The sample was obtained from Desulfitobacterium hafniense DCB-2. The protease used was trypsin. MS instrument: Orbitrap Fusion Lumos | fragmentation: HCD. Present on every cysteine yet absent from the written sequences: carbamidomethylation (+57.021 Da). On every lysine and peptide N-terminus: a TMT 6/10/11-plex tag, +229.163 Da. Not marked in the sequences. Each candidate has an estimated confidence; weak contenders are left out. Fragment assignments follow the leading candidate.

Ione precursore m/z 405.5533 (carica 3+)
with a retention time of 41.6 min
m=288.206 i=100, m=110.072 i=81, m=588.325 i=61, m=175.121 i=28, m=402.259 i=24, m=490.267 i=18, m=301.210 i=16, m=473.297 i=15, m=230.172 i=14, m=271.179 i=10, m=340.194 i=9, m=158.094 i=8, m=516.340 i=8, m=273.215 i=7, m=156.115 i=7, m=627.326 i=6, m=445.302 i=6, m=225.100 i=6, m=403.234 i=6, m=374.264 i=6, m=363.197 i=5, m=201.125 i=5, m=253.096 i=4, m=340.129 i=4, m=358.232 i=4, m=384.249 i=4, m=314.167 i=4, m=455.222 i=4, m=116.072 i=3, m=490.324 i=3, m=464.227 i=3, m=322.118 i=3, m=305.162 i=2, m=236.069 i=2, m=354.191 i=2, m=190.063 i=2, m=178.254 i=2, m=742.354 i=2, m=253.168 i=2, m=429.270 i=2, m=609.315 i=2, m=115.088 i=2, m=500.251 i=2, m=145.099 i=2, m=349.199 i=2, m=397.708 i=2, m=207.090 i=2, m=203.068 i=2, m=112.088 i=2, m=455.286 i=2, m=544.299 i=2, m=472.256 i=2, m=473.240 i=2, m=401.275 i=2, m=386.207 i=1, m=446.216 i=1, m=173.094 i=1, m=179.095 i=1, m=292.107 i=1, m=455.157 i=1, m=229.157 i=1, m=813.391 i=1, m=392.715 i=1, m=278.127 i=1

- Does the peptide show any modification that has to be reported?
  The answer is no.

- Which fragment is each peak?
  175.121 -> y_1; 288.206 -> y_2; 403.234 -> y_3; 490.267 -> y_4; 627.326 -> y_5; 314.167 -> y_5++; 742.354 -> y_6; 813.391 -> y_7; 301.210 -> b_1; 402.259 -> b_2; 473.297 -> b_3; 588.325 -> b_4; 363.197 -> b_5++; 464.227 -> b_7++; 158.094 -> y_1-NH3; 271.179 -> y_2-NH3; 386.207 -> y_3-NH3; 472.256 -> y_4-H2O; 473.240 -> y_4-NH3; 609.315 -> y_5-H2O; 305.162 -> y_5-H2O++; 384.249 -> b_2-H2O; 455.286 -> b_3-H2O; 354.191 -> b_5-H2O++; 397.708 -> b_6-H2O++; 455.222 -> b_7-H2O++; 273.215 -> a_1; 374.264 -> a_2; 445.302 -> a_3; 145.099 -> int. TA-CO; 173.094 -> int. TA; 203.068 -> int. SD; 207.090 -> int. HS-H2O; 225.100 -> int. HS; 253.096 -> int. DH; 322.118 -> int. DHS-H2O; 340.129 -> int. DHS; 455.157 -> int. DHSD; 110.072 -> H immonium; 112.088 -> R-NH3 immonium; 230.172 -> whole tag

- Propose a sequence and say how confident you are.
  ATADHSDLR, confident, 99%

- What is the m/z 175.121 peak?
  The signal at m/z 175.121 corresponds to y_1, namely the last residue (R), charge 1+.

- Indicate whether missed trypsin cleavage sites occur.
  Count: 0.